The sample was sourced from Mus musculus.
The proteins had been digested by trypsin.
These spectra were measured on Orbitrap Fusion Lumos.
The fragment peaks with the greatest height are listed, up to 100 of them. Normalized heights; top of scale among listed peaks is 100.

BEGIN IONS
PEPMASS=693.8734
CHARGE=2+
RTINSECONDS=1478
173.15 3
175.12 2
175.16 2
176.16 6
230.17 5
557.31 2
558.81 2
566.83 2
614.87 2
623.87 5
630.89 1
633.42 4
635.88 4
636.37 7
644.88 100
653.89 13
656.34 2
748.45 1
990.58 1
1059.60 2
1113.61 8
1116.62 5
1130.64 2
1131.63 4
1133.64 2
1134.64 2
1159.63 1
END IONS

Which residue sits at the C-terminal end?
R = arginine.

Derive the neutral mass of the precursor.
1385.732 Da, obtained as 2 × (m/z − 1.00728).

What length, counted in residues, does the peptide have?
Length: 7 residues.

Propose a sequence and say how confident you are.
[TMT6plex]-S[Phospho]IEDK[TMT6plex]TR
Probability correct: 98%

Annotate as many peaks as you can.
175.12 -> y(1), 230.17 -> tag ion, 633.42 -> y(3), 644.88 -> p-H3PO4^2+, 656.34 -> b(4)-H3PO4, 748.45 -> y(4), 990.58 -> y(6)

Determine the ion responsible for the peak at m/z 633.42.
Assignment for m/z 633.42: y(3), i.e. the last 3 residues (KTR), charge 1+.

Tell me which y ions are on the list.
y1, y3, y4 and y6.

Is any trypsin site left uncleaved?
Yes, 1: after K5.

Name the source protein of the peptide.
A-kinase anchor protein 8 (Akap8, Q9DBR0), residues 634 to 640.